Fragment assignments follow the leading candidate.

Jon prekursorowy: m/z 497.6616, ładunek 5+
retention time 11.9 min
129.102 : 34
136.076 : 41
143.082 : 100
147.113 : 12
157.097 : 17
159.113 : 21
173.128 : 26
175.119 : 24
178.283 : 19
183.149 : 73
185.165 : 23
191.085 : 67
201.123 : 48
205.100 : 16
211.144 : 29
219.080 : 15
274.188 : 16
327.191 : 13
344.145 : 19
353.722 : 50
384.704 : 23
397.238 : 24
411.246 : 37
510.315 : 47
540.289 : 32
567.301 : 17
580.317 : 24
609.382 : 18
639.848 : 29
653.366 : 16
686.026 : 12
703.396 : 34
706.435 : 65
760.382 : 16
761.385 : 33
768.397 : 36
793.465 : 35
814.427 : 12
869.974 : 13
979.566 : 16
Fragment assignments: 175.12 (y1), 274.19 (y2), 411.25 (y3), 510.32 (y4), 609.38 (y5), 706.44 (y6), 353.72 (y6²⁺), 793.47 (y7), 397.24 (y7²⁺), 979.57 (y9), 327.19 (y9³⁺), 869.97 (y17²⁺), 580.32 (y17³⁺), 686.03 (y20³⁺), 219.08 (b2), 191.09 (a2)
Rank 1: SMPLSTEGGGSHHKVSVSPVVHVR (good)
Modified residues: none
Elemental formula: C106H174N34O33S
Monoisotopic mass: 2483.2703 Da
Error: +0.5 ppm
Bond coverage: 11 of 23
Protein: Heterogeneous nuclear ribonucleoprotein L-like (Hnrnpll, Q921F4)
Protein positions: 107-130
Organism: Mus musculus
Observed mass: 2483.272 Da

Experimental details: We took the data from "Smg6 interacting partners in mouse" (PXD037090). This sample is of Mus musculus origin. The sample: material: chromatoid body from testis; genotype: control (Smg6 floxed, Ngn3-Cre negative); extract: DDX4 immunoprecipitation (chromatoid body isolation). Protease for the digest: trypsin. Acquired on LTQ Orbitrap Elite with HCD.